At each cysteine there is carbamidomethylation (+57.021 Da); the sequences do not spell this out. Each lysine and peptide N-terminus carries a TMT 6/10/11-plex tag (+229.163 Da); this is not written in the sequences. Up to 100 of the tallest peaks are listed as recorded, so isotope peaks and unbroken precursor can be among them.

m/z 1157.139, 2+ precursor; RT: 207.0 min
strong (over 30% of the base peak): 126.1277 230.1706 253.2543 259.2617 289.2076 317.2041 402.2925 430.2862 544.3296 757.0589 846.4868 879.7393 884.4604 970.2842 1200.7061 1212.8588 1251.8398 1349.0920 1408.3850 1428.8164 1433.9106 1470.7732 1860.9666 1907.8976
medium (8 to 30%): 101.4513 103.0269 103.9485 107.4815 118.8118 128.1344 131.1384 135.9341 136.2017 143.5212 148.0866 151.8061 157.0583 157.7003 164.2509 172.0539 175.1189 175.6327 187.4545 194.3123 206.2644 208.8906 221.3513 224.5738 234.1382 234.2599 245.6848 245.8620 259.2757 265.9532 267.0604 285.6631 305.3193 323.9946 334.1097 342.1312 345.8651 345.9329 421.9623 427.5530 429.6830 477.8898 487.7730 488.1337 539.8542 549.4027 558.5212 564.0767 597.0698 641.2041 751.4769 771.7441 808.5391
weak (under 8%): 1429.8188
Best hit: SLNPEDIDQLITIGGMVIR - fairly confident
Modifications: only the fixed ones
Intensity explained: 25%
Neutral mass: 2312.263 Da
Ions assigned: y13 1428.8164, b3 544.3296, b2 430.2862, tag ion 230.1706, b1 317.2041, a2 402.2925, a1 289.2076, reporter ion 126.1277, y11 1200.7061, y8 846.4868, reporter ion 128.1344, reporter ion 131.1384, y1 175.1189, y13 M+1 1429.8188

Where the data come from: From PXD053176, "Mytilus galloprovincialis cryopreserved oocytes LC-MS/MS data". The sample comes from Mytilus galloprovincialis. Sample conditions: material: oocytes; multiplexed conditions: seawater control, DMSO 1.5 M, ethylene glycol 1.5 M, each cryoprotectant with flash freezing or monitored slow freezing; fraction: 6. Digestion enzyme: trypsin. Run on LTQ Orbitrap Elite.